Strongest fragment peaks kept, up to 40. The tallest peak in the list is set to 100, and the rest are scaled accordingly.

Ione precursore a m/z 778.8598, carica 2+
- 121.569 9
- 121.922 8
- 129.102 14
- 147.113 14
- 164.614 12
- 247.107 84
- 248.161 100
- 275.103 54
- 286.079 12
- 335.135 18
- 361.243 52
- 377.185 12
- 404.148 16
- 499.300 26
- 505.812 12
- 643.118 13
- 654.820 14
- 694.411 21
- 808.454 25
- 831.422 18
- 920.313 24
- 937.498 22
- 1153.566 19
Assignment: [-17.0265]-QYETDENGYIITK - high
Modified residues: cyclisation to pyroglutamate on the N-terminus | Molecular formula: C69H101N15O26 | Theoretical neutral mass: 1555.7042 Da | Precursor error: +0.5 ppm | Intensity explained: 77% | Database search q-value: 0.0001 | Order not shown by the fragments: Q1-Y2, T4-D5, Y9-I10
Fragment assignments: [(248.161, "y2"), (247.107, "a2"), (275.103, "b2"), (361.243, "y3"), (808.454, "y7"), (920.313, "b8"), (937.498, "y8"), (694.411, "y6"), (1153.566, "y10"), (335.135, "internal NGY"), (404.148, "b3"), (147.113, "y1"), (129.102, "y1-H2O")]

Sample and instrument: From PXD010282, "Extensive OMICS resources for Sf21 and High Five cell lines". Species listed for the study: Spodoptera frugiperda and Trichoplusia ni. Sample details: strain: High Five; material: cells; extract: tryptic peptides, high pH reversed-phase prefractionated; method: MaxQuant Andromeda peak list, HCD FTMS. The sample was digested using trypsin. Where isotope peaks gave a fragment's charge, it was converted to its singly charged m/z.